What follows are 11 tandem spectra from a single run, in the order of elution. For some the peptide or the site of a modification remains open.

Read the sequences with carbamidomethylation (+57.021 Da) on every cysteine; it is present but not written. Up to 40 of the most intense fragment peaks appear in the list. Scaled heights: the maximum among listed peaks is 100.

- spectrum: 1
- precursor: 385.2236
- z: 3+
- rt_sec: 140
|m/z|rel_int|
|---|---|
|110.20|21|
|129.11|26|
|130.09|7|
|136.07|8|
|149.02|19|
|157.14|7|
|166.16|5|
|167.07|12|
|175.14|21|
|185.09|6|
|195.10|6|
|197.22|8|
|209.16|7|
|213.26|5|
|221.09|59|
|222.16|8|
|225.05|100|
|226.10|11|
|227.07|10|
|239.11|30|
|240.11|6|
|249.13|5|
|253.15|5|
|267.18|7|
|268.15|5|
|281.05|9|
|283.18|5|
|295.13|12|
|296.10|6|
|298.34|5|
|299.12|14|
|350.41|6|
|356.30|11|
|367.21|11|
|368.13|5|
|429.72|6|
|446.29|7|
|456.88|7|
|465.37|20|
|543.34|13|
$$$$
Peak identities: 175.14: y1 +R; 429.72: y7 2+; 465.37: y8 2+ +A; 356.30: y9 3+ +H; 225.05: b2 +SH; 543.34: y4-NH3; 110.20: Imm-H
Peptide: SHALNATKRR - tentative, 55%; alternatively anything else - tentative, 45%

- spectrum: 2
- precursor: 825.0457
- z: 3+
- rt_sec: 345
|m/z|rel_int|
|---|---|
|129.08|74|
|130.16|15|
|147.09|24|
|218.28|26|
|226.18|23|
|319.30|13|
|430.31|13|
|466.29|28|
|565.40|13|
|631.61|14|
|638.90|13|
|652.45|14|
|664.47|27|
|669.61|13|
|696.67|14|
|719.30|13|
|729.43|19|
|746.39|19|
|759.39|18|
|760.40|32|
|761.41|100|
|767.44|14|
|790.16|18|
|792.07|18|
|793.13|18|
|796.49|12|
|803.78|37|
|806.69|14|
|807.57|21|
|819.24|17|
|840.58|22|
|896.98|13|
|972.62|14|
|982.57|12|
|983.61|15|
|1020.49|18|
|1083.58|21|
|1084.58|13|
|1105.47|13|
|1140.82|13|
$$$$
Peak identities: none
Peptide: unassigned

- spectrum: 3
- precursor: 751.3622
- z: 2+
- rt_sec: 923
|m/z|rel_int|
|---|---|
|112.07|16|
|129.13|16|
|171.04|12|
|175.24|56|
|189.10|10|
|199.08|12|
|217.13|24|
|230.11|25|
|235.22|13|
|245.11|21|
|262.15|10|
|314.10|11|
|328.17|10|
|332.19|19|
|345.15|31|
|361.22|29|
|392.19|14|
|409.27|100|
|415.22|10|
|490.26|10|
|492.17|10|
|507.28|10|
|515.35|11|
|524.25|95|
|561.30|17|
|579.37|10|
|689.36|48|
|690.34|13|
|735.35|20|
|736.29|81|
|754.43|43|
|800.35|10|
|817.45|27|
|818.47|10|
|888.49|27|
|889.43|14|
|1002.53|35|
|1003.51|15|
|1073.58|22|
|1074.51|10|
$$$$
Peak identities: none
Peptide: not identified

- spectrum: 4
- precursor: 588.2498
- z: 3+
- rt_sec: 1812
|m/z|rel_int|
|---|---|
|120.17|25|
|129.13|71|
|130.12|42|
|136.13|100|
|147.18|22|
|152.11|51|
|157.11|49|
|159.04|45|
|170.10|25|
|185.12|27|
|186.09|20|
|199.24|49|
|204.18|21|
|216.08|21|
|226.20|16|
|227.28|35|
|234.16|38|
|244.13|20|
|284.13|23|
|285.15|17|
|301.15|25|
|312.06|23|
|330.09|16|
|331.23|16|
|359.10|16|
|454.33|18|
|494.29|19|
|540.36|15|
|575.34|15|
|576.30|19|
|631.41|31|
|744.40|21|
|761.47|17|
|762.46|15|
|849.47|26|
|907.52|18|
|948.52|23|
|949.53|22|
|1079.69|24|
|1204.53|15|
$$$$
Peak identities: 147.18: y1 +K; 234.16: y2 +S; 1204.53: y10; 129.13: y1-H2O; 284.13: b2-H2O; 216.08: y2-H2O or b3 2+; 136.13: Imm-Y; 159.04: Imm-W
Peptide: WDEKWGYDYNGDSK - fairly confident, 90%
Share of listed intensity explained: 30%
Protein's organism: Escherichia coli

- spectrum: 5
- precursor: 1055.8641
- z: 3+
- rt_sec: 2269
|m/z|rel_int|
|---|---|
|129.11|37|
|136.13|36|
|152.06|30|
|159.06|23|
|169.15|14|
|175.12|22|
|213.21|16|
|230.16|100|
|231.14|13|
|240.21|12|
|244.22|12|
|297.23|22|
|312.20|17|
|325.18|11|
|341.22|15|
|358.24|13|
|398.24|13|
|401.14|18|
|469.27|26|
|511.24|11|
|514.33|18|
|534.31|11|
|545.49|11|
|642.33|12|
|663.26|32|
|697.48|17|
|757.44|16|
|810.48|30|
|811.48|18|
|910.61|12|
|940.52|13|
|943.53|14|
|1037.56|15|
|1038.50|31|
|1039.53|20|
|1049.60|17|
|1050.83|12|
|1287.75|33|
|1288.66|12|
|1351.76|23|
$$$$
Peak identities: none
Peptide: none found

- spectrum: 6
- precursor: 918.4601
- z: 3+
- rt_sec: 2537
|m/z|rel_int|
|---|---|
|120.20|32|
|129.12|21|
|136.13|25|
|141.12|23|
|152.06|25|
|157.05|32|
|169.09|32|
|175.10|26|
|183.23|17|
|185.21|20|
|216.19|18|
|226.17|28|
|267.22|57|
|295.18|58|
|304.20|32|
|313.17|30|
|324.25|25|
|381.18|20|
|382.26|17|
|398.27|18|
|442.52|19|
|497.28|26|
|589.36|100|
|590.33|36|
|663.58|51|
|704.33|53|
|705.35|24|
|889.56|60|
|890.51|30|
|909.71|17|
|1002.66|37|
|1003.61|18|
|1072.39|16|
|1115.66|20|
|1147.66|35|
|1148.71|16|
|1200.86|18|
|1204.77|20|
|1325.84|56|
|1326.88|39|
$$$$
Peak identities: 589.36: y5; 295.18: y5 2+; 1147.66: y10; 1072.39: y20 2+; 1200.86: y23 2+ +GSL; 185.21: b2 +AL; 497.28: b6; 129.12: y1-H2O; 157.05: a2; 590.33: y5 M+1; 1148.71: y10 M+1
Peptide: ALPAGSLAMIVGGHSQDPVCMAAENKK picked at isotope +1 - doubtful, 35%; alternatively anything else - leaning, 65%

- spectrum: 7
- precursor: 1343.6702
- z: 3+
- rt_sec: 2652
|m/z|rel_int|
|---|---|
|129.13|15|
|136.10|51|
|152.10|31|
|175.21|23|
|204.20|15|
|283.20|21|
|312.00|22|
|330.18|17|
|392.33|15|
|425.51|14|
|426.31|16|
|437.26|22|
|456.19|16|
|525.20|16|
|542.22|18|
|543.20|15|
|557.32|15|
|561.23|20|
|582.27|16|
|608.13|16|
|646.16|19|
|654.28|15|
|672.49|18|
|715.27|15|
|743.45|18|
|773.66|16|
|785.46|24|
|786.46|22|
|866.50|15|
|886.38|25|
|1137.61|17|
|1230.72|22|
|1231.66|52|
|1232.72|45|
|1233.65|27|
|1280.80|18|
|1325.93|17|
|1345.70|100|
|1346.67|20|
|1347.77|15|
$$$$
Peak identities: none
Peptide: no reliable match

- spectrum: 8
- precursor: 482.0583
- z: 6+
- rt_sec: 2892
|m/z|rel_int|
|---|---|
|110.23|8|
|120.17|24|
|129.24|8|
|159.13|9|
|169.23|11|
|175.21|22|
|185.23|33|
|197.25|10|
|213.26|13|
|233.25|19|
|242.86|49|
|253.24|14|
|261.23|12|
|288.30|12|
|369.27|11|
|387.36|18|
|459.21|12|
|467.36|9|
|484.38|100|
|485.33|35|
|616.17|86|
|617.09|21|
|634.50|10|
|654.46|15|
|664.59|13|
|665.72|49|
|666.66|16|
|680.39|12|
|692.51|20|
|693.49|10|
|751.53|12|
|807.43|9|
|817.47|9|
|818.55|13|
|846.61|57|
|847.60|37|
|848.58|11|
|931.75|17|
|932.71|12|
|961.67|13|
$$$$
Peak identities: 175.21: y1 +R; 680.39: y5; 817.47: y6 +H; 261.23: b2 +LF; 664.59: b12 2+; 233.25: a2; 110.23: Imm-H; 120.17: Imm-F; 159.13: Imm-W
Peptide: LFAITDHGPDMEDAPHHWHFINMR - tentative, 40%; alternatively anything else - tentative, 60%

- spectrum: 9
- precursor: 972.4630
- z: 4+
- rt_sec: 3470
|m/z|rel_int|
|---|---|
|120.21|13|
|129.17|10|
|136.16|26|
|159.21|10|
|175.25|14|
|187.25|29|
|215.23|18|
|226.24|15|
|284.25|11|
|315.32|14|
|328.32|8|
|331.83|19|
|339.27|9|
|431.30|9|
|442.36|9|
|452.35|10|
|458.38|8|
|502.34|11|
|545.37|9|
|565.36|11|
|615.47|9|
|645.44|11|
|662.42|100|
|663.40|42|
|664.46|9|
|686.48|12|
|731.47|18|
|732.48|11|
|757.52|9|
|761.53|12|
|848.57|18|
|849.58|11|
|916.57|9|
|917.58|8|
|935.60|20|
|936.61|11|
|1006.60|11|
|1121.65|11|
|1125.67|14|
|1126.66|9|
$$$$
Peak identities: none
Peptide: no peptide assigned

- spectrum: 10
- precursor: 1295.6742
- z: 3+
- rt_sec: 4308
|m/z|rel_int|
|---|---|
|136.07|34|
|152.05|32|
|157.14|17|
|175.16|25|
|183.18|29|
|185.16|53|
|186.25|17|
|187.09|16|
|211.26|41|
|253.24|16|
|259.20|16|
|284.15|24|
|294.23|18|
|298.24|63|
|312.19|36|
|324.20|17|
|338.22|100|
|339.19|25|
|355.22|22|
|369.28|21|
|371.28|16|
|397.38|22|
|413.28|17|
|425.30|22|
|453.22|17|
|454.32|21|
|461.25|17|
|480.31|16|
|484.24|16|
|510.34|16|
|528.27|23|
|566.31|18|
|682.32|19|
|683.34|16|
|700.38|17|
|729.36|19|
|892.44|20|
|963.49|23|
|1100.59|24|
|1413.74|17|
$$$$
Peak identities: none
Peptide: no peptide assigned

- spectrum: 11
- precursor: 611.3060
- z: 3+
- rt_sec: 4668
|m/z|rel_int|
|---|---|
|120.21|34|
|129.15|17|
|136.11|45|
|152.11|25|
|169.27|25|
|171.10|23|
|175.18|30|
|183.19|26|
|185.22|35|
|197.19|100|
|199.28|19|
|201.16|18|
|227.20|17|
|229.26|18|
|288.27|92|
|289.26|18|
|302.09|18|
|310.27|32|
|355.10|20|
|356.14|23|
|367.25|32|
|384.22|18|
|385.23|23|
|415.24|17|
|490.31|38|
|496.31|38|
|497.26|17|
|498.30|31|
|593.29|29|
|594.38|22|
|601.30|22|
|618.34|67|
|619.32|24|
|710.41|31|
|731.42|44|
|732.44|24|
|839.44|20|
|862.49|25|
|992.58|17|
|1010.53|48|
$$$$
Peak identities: none
Peptide: none found

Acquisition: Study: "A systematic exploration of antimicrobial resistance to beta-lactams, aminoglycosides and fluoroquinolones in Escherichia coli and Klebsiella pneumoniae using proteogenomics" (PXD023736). The sample is from Escherichia coli. Clinical Escherichia coli and Klebsiella pneumoniae isolates were profiled by whole genome sequencing, broth microdilution susceptibility testing and shotgun proteomics to see which antimicrobial resistance proteins can be detected by LC-MS/MS and explain resistance to beta-lactams, aminoglycosides and fluoroquinolones. Protein abundances, including porins, were compared between resistant and susceptible isolates. Recorded for this sample: material: cell pellet; medium: Mueller-Hinton II broth; time: overnight culture. The digesting enzyme was trypsin. Instrument: Orbitrap Fusion Lumos, HCD. Fragment tolerance: 0.5 m/z.